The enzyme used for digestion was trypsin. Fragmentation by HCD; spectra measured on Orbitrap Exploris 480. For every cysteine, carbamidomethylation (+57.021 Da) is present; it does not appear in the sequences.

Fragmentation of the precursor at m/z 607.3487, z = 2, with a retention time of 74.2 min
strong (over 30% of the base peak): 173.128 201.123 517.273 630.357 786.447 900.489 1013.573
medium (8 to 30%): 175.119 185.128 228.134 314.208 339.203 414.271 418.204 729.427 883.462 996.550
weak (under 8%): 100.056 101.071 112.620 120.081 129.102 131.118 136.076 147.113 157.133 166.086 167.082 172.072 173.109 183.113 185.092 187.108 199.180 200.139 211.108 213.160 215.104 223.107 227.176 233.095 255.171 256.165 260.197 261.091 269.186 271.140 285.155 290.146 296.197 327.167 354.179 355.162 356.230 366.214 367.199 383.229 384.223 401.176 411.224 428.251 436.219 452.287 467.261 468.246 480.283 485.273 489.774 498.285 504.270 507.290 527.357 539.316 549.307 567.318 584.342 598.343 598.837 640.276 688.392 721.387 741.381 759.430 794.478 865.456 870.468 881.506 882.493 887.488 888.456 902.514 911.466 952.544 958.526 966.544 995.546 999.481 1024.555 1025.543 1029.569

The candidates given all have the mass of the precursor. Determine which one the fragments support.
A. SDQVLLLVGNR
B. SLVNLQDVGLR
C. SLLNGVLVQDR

The answer is C, SLLNGVLVQDR. Tally of matched b and y ions: 1 for A, 4 for B and 15 for C.

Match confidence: 99%
Fragment matches: 101.071 -> immonium Q, 172.072 -> int NG, 173.128 -> a2, 175.119 -> y1, 183.113 -> b2-H2O, 199.180 -> int LL-CO, 200.139 -> int LN-CO, 201.123 -> b2, 213.160 -> int VL, 227.176 -> int LL, 228.134 -> int LN, 271.140 -> int NGV, 285.155 -> int LNG, 290.146 -> y2, 296.197 -> b3-H2O, 314.208 -> b3, 384.223 -> int LNGV, 401.176 -> y3-NH3, 411.224 -> b4-NH3, 418.204 -> y3, 428.251 -> b4, 467.261 -> b5-H2O, 468.246 -> b5-NH3, 485.273 -> b5, 498.285 -> y9-H2O(2+), 507.290 -> y9(2+), 517.273 -> y4, 567.318 -> b6-NH3, 584.342 -> b6, 598.343 -> p-H2O(2+), 598.837 -> p-NH3(2+), 630.357 -> y5, 729.427 -> y6, 786.447 -> y7, 883.462 -> y8-NH3, 900.489 -> y8, 996.550 -> y9-NH3, 1013.573 -> y9